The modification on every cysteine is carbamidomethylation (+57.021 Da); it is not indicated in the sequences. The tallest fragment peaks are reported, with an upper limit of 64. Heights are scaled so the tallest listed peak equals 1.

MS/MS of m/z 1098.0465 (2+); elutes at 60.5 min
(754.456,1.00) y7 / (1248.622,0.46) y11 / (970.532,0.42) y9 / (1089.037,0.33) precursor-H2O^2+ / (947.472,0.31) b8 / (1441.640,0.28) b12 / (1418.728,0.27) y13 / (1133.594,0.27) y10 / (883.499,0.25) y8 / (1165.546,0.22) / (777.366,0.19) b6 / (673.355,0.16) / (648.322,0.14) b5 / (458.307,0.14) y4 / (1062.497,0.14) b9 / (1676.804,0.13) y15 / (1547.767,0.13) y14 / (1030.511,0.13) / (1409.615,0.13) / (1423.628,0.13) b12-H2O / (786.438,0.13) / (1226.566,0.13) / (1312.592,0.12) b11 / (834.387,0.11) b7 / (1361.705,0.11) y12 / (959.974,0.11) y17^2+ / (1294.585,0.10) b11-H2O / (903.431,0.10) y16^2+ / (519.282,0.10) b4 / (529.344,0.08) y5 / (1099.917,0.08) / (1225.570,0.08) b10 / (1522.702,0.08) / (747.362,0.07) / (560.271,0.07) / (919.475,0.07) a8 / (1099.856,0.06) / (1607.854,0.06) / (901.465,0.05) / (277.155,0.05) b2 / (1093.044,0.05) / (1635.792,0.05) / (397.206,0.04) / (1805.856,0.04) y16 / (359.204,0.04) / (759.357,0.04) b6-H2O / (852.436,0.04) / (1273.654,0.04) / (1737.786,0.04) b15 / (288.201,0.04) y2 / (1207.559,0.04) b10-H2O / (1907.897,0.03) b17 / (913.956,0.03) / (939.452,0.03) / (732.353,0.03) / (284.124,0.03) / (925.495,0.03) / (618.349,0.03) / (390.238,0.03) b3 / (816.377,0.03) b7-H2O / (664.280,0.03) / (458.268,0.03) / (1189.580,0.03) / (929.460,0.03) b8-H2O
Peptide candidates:
1. YLLEEEGLDYSEPQAGLLR (99%)
Precursor mass error: -0.4 ppm; Explained intensity: 76%; Bonds covered: 14 of 18; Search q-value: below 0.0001; Residues whose order the peaks leave open: Y1-L2, P13-Q14, G16-L17, L18-R19

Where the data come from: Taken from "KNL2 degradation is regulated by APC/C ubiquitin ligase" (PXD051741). Source organism: Arabidopsis thaliana. Sample details: extract: IgG bead affinity purification, in-gel tryptic digest. Cleaved with trypsin. Note that the instrument was maXis.